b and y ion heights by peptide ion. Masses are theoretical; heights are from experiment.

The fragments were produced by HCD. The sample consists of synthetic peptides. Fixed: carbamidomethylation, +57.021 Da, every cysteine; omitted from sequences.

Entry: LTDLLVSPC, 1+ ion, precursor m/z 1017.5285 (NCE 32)
179.0485 18 y(1)+
215.1390 6 b(2)+
276.1013 100 y(2)+
330.1660 77 b(3)+
363.1333 59 y(3)+
443.2500 83 b(4)+
556.3341 30 b(5)+
655.4025 13 b(6)+
742.4345 7 b(7)+

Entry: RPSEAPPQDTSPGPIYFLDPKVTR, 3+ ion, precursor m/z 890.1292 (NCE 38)
175.1190 8 y(1)+
254.1611 2 b(2)+
271.1401 1 b(5)++
276.1666 3 y(2)+
300.6950 3 y(5)++
319.6665 7 b(6)++
341.1932 1 b(3)+
358.2085 2 y(6)++
368.1928 1 b(7)++
375.2350 4 y(3)+
470.2358 11 b(4)+
503.3300 2 y(4)+
540.2595 2 b(10)++
541.2729 35 b(5)+
600.3828 100 y(5)+
638.3256 7 b(6)+
715.4097 5 y(6)+
828.4938 6 y(7)+
863.4370 7 b(8)+
903.4753 1 y(16)++
975.5622 9 y(8)+
978.4639 18 b(9)+
1079.5116 3 b(10)+
1166.5437 7 b(11)+
1251.7096 2 y(10)+
1320.6179 3 b(13)+
1348.7623 3 y(11)+
1405.7838 3 y(12)+
1502.8365 4 y(13)+

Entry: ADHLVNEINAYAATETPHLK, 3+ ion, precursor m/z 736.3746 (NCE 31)
147.1128 8 y(1)+
187.0713 2 b(2)+
260.1969 10 y(2)+
324.1302 33 b(3)+
325.6665 2 b(6)++
390.1878 14 b(7)++
397.2558 18 y(3)+
413.2269 5 y(7)++
437.2143 33 b(4)+
446.7298 14 b(8)++
448.7455 6 y(8)++
484.2640 3 y(9)++
494.3085 96 y(4)+
503.7513 38 b(9)++
536.2827 38 b(5)+
539.2698 66 b(10)++
565.7957 3 y(10)++
595.3562 31 y(5)+
620.8015 6 b(11)++
650.3256 20 b(6)+
656.3200 3 b(12)++
724.3988 26 y(6)+
742.3624 2 b(14)++
779.3682 100 b(7)+
825.4465 67 y(7)+
892.4523 42 b(8)+
896.4836 91 y(8)+
967.5208 91 y(9)+
974.4634 1 b(18)++
1006.4952 27 b(9)+
1077.5323 67 b(10)+
1130.5841 32 y(10)+
1201.6212 12 y(11)+
1240.5957 7 b(11)+
1311.6328 4 b(12)+
1315.6641 11 y(12)+
1382.6699 1 b(13)+

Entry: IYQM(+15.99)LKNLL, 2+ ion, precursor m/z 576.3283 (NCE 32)
132.1019 44 y(1)+
245.1860 28 y(2)+
277.1547 60 b(2)+
359.2289 7 y(3)+
405.2133 32 b(3)+
438.2546 14 y(7)++
454.2390 23 b(7)++
487.3239 53 y(4)+
510.7810 7 b(8)++
519.7863 15 y(8)++
552.2487 49 b(4)+
600.4079 33 y(5)+
665.3327 28 b(5)+
747.4433 51 y(6)+
793.4277 22 b(6)+
875.5019 34 y(7)+
907.4706 100 b(7)+
1020.5547 16 b(8)+
1038.5652 30 y(8)+

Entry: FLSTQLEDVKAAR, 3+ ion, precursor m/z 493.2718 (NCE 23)
261.1598 15 b(2)+
272.6819 3 y(5)++
317.1932 1 y(3)+
348.1918 1 b(3)+
451.2587 2 y(8)++
515.2880 4 y(9)++
565.8118 8 y(10)++
609.3279 100 y(11)++
659.3835 1 y(6)+
665.8699 9 y(12)++
788.4261 2 y(7)+
901.5101 1 y(8)+

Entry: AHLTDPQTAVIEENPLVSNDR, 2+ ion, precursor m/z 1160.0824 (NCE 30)
175.1190 17 y(1)+
209.1033 100 b(2)+
322.1874 71 b(3)+
423.2350 6 b(4)+
491.2209 34 y(4)+
538.2620 79 b(5)+
800.4261 33 y(7)+
914.4690 18 y(8)+
935.4581 7 b(9)+
1034.5265 22 b(10)+
1043.5116 9 y(9)+
1147.6106 7 b(11)+
1172.5542 28 y(10)+
1285.6383 36 y(11)+
1384.7067 24 y(12)+
1455.7438 7 y(13)+
1556.7915 10 y(14)+
1781.9028 61 y(16)+

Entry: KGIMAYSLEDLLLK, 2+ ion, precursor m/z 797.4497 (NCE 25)
147.1128 50 y(1)+
260.1969 100 y(2)+
486.3650 50 y(4)+
501.2854 50 b(5)+
930.5506 50 y(8)+
1093.6140 50 y(9)+
1108.5343 50 b(10)+
1164.6511 50 y(10)+
1334.7024 100 b(12)+

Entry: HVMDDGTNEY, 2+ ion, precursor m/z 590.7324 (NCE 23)
182.0812 67 y(1)+
237.1346 7 b(2)+
311.1237 13 y(2)+
368.1751 7 b(3)+
378.6527 6 b(7)++
425.1667 8 y(3)+
435.6742 7 b(8)++
500.1955 55 b(9)++
598.2289 13 b(5)+
655.2504 24 b(6)+
756.2981 58 b(7)+
870.3411 78 b(8)+
999.3836 100 b(9)+

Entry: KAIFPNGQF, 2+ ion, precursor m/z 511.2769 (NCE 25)
166.0863 80 y(1)+
200.1394 4 b(2)+
279.1759 5 b(5)++
294.1448 9 y(2)+
313.2234 42 b(3)+
336.1974 5 b(6)++
351.1663 2 y(3)+
364.7081 16 b(7)++
428.7374 14 b(8)++
460.2918 100 b(4)+
557.3446 4 b(5)+
562.2620 54 y(5)+
671.3875 23 b(6)+
709.3304 28 y(6)+
728.4090 26 b(7)+
856.4676 82 b(8)+

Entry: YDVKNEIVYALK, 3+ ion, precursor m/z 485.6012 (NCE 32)
147.1128 67 y(1)+
260.1969 88 y(2)+
279.0975 39 b(2)+
297.1865 4 y(5)++
331.2340 65 y(3)+
375.1768 14 b(6)++
378.1660 7 b(3)+
494.2973 100 y(4)+
539.3188 21 y(9)++
588.8530 6 y(10)++
593.3657 100 y(5)+
620.3038 15 b(5)+
646.3665 15 y(11)++
706.4498 13 y(6)+
749.3464 90 b(6)+
862.4305 18 b(7)+
949.5353 34 y(8)+
961.4989 5 b(8)+

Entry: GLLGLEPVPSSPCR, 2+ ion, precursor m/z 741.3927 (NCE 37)
171.1128 18 b(2)+
175.1190 4 y(1)+
284.1969 10 b(3)+
341.2183 15 b(4)+
432.2024 9 y(3)+
454.3024 2 b(5)+
519.2344 4 y(4)+
606.2664 4 y(5)+
703.3192 47 y(6)+
802.3876 4 y(7)+
899.4404 100 y(8)+
1028.4829 18 y(9)+
1141.5670 4 y(10)+
1198.5885 10 y(11)+
1311.6726 1 y(12)+

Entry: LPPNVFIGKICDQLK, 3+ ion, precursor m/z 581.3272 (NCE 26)
147.1128 2 y(1)+
211.1441 13 b(2)+
388.2554 3 y(3)+
481.2604 1 y(8)++
611.3367 3 y(10)++
660.8708 2 y(11)++
663.3130 3 y(5)+
668.3766 2 b(6)+
717.8923 3 y(12)++
741.8923 1 b(13)++
766.4187 100 y(13)++
776.3971 3 y(6)+
814.9451 17 y(14)++
961.5135 4 y(8)+
1074.5975 2 y(9)+
1221.6660 2 y(10)+

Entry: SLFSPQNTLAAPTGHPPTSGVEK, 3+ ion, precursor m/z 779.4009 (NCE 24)
201.1234 26 b(2)+
348.1918 18 b(3)+
407.7189 3 y(8)++
435.2238 15 b(4)+
603.8093 7 y(12)++
639.3279 8 y(13)++
674.8464 10 y(14)++
731.3884 9 y(15)++
774.3781 2 b(7)+
781.9123 9 y(16)++
814.4305 16 y(8)+
838.9338 11 y(17)++
902.9630 5 y(18)++
951.4894 100 y(9)+
952.9787 3 b(19)++
995.0054 43 y(20)++
1059.5470 2 b(10)+
1068.5397 29 y(21)++
1206.6113 9 y(12)+
1277.6484 3 y(13)+
1348.6855 3 y(14)+